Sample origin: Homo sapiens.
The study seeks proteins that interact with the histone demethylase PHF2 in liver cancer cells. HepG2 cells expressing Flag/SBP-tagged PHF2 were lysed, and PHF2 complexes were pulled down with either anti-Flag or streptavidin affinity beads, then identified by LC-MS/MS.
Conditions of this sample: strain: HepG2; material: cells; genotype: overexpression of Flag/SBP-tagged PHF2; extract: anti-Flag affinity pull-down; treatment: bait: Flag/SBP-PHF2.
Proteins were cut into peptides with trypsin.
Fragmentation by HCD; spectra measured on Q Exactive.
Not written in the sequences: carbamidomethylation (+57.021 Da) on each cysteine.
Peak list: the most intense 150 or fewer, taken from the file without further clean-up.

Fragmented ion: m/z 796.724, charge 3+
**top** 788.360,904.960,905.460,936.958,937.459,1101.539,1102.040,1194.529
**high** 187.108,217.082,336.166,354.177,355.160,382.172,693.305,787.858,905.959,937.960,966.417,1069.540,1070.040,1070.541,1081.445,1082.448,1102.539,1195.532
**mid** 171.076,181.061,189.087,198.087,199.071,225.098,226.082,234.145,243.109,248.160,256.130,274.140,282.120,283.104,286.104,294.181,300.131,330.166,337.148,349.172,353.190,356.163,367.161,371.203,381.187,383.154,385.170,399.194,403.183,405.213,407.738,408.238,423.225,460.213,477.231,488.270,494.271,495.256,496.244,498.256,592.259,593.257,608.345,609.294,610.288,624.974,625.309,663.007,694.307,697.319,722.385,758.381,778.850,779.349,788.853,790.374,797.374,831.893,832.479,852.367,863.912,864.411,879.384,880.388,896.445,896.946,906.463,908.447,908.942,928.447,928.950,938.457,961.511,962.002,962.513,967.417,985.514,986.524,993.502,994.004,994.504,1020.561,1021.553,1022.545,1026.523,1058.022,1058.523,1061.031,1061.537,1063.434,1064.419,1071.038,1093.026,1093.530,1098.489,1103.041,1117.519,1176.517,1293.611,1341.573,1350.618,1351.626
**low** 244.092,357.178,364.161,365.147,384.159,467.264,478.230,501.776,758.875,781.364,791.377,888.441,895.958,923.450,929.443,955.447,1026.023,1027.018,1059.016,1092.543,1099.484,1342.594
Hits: unknown